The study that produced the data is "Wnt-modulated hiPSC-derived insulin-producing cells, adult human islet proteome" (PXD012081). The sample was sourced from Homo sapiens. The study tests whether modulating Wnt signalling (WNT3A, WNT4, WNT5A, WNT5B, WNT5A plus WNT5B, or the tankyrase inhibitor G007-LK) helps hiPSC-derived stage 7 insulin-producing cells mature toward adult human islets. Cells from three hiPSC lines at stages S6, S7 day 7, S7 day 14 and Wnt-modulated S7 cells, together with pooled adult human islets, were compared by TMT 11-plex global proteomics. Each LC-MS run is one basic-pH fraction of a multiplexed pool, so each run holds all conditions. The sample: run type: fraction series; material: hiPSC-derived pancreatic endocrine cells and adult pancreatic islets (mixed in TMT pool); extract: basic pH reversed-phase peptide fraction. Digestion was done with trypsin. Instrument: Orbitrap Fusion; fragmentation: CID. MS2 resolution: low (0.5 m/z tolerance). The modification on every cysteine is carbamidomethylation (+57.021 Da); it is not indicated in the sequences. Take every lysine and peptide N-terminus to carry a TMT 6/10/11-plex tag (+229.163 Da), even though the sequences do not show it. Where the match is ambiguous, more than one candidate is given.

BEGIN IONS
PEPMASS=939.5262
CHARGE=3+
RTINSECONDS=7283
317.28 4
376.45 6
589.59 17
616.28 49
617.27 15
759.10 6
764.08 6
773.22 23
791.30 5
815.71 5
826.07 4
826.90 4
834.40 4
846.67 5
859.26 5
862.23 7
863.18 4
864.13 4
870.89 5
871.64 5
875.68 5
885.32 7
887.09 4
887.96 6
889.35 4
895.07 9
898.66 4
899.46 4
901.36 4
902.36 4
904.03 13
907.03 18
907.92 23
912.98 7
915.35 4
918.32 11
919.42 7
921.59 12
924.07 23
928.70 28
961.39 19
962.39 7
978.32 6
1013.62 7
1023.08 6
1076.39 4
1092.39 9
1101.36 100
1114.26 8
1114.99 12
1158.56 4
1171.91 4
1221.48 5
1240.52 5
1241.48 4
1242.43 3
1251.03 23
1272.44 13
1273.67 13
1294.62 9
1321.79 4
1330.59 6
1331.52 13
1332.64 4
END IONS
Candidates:
1) SPSN[+0.9840]GVGSLASKPVDVASDNVK [95%]
Monoisotopic mass: 2815.5536 Da; Explained intensity: 49%; Bond coverage: 8 of 21; Residues whose order the peaks leave open: P2-N4, G5-V6, G7-K12, P13-V14, V16-A17, S18-D19, N20-K22
Peak assignments: 791.30 -> y5; 961.39 -> y7 +VA; 1076.39 -> y8 +D; 1272.44 -> y10 +PV; 1023.08 -> y16 2+; 1101.36 -> y18 2+ +GV; 1251.03 -> y21 2+ +PSN[+0.9840]; 616.28 -> b4; 870.89 -> b14 2+; 928.70 -> b15 2+ +D; 1013.62 -> b17 2+ +VA; 1114.99 -> b19 2+ +SD; 773.22 -> y5-H2O or b12 2+; 1092.39 -> y18-H2O 2+ or y18-NH3 2+; 617.27 -> b4 isotope; 962.39 -> y7 isotope